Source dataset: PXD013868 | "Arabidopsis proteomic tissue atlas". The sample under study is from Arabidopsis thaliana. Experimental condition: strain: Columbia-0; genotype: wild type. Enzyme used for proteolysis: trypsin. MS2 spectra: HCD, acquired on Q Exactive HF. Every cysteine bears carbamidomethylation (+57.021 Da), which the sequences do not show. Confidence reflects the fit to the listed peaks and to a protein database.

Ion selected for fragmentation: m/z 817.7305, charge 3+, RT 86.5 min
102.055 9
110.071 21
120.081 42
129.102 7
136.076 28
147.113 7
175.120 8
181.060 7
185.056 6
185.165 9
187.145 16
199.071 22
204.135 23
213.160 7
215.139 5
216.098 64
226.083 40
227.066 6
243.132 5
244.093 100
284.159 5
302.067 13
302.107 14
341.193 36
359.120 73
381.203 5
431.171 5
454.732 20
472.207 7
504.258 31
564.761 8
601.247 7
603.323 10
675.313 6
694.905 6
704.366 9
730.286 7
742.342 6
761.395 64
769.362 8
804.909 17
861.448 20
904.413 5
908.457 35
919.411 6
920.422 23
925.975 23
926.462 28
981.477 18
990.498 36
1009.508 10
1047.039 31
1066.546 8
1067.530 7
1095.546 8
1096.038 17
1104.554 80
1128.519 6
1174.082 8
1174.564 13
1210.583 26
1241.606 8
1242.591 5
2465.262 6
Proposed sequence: NEDLEELRELGSGTFGTVYHGK 99%
PTMs: none
Calculated monoisotopic mass: 2450.1714 Da
Error: -0.7 ppm
Bonds covered: 18 of 21
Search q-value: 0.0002
Neutral mass: 2450.170 Da
Stretches of unproven order: N1-E2, R8-E9, G11-S12
Interpreted peaks: 102.055 (imm(E)), 110.071 (imm(H)), 120.081 (imm(F)), 129.102 (y1-H2O), 136.076 (imm(Y)), 147.113 (y1), 204.135 (y2), 215.139 (internal LE-CO), 216.098 (a2), 226.083 (b2-H2O), 227.066 (b2-NH3), 243.132 (internal LE), 244.093 (b2), 341.193 (y3), 359.120 (b3), 381.203 (y7++), 454.732 (y8++), 472.207 (b4), 504.258 (y4), 564.761 (b9++), 601.247 (b5), 603.323 (y5), 704.366 (y6), 730.286 (b6), 761.395 (y7), 804.909 (y15++), 861.448 (y16++), 908.457 (y8), 925.975 (y17++), 981.477 (b8-H2O), 990.498 (y18++), 1009.508 (y9), 1047.039 (y19++), 1066.546 (y10), 1095.546 (y20-H2O++), 1096.038 (y20-NH3++), 1104.554 (y20++), 1128.519 (b9), 1210.583 (y12), 1241.606 (b10)